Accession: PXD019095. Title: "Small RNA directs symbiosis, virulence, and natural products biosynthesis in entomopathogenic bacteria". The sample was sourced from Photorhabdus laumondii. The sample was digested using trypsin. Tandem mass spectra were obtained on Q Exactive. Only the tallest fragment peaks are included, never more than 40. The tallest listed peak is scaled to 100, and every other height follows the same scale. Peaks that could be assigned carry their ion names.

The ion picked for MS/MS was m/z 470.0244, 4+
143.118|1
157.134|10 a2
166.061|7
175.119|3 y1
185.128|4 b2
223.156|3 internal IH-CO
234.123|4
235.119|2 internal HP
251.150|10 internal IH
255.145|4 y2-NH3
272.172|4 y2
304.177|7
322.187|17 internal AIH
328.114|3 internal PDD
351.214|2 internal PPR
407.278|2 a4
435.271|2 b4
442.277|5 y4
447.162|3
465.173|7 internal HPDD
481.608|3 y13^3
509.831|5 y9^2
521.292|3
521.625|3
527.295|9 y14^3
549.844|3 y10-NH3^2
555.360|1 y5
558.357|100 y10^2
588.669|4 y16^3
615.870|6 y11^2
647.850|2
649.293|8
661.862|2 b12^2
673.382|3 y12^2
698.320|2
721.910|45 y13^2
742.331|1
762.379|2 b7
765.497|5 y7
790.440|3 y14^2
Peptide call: LAIHPDDPPRPILGLPR (confident)
Formula: C86H141N25O22
Bonds covered: 13 of 16
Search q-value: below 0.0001
Source protein: Mannonate dehydratase (uxuA, Q7N9Y1)
Location: 230-246
Taxon: Photorhabdus laumondii
Observed mass: 1876.068 Da
Stretches of unproven order: P9-R10, P11-I12, G14-L15